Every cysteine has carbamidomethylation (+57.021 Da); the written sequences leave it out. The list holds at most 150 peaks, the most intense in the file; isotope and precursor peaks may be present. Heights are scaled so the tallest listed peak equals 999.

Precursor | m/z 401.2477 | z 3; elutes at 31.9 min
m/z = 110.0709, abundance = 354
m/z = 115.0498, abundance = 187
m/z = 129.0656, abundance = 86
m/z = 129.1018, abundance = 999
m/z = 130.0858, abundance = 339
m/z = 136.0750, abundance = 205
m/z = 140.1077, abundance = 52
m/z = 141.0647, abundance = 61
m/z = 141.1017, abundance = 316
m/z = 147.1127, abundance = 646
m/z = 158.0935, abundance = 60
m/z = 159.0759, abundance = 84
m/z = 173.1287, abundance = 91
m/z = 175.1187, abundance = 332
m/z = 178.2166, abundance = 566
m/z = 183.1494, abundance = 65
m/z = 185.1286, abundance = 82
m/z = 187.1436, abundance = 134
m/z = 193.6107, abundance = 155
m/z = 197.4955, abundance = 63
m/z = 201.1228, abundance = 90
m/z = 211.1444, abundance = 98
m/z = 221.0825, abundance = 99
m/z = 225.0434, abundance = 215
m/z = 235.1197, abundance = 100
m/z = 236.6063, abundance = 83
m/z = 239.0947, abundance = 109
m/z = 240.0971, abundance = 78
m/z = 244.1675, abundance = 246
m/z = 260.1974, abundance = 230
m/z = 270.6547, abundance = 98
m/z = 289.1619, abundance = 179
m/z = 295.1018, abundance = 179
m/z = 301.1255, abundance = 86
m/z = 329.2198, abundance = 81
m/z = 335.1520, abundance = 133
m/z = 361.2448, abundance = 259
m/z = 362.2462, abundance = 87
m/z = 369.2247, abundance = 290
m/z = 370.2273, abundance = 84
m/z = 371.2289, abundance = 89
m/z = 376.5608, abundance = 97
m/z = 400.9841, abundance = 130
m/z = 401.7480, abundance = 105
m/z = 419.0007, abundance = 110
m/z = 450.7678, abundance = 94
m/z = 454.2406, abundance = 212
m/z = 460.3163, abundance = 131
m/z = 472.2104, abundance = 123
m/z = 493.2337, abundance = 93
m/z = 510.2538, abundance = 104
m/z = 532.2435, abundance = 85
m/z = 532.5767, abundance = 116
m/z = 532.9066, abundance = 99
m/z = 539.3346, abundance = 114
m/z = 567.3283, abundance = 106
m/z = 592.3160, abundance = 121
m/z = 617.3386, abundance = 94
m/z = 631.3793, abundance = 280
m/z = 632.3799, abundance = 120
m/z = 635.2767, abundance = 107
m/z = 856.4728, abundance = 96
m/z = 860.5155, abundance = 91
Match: KVTK[GG]GNVTIK (confidence 0.95)
Modifications: a diglycine remnant of ubiquitin on K4
Molecular formula: C52H96N16O16
Theoretical neutral mass: 1200.7190 Da
Error: +1.9 ppm
Bond coverage: 6 of 9
Species: Homo sapiens
Stretches of unproven order: K1-T3, G5-N6
Annotation:
147.1127	y1
260.1974	y2
361.2448	y3
460.3163	y4
631.3793	y6
329.2198	b3
129.1018	y1-H2O
130.0858	y1-NH3
211.1444	b2-NH3
362.2462	y3+i
632.3799	y6+i

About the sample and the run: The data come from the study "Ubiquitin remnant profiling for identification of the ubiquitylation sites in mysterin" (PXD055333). The sample analysed here came from Homo sapiens. The sample: strain: HEK293T; material: cells; genotype: mysterin RING finger and ATPase mutant (H4014N/K2426A/K2775A) overexpression; extract: K-ε-GG ubiquitin remnant peptide enrichment. Digestion enzyme: trypsin. Setup: Orbitrap Fusion Lumos, HCD.